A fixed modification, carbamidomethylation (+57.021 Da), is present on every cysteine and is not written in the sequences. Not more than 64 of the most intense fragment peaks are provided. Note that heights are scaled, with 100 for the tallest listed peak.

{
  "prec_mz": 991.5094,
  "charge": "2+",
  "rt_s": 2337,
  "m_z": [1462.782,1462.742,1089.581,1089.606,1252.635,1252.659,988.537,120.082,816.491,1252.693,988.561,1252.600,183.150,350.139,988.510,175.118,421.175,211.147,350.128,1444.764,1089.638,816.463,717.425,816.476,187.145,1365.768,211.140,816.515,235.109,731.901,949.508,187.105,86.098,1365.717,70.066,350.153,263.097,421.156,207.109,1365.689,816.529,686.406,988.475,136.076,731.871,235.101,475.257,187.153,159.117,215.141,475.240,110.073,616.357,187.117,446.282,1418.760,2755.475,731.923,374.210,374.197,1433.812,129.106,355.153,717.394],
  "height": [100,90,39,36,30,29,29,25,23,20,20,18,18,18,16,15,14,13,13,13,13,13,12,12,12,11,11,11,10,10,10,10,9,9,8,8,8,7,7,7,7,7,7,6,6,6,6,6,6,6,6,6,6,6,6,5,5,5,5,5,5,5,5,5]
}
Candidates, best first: {"VSFDAPLYTGDVTGLGTIR": 0.99}
Modifications: none
Monoisotopic mass: 1981.0157 Da
Mass error: -5.8 ppm
Matched intensity: 37%
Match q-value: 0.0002
Protein match: GDP-mannose 4,6-dehydratase (gmd, A0ABN8UZA8)
Residues: 108-126
Species: Streptomyces globisporus
Residues whose order the peaks leave open: V1-S2, F3-A5, G10-D11, T13-I18
Ion assignments: P immonium 70.066, L/I immonium 86.098, F immonium 120.082, Y immonium 136.076, y1 175.118, b2 187.105, y7 717.425, y14++ 731.901, y8 816.491, y10 988.537, y11 1089.581, y12 1252.659, y13 1365.717, y14-H2O 1444.764, y14 1462.782

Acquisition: The biological source of the sample is Streptomyces globisporus. Experimental condition: material: mycelium; setting: rhizosphere isolate of wild medicinal plants; medium: ISP-4 broth; time: 3 days growth; extract: intracellular proteins, tryptic digest. The proteins had been digested by trypsin. The mass spectrometer used for acquisition was TripleTOF 5600.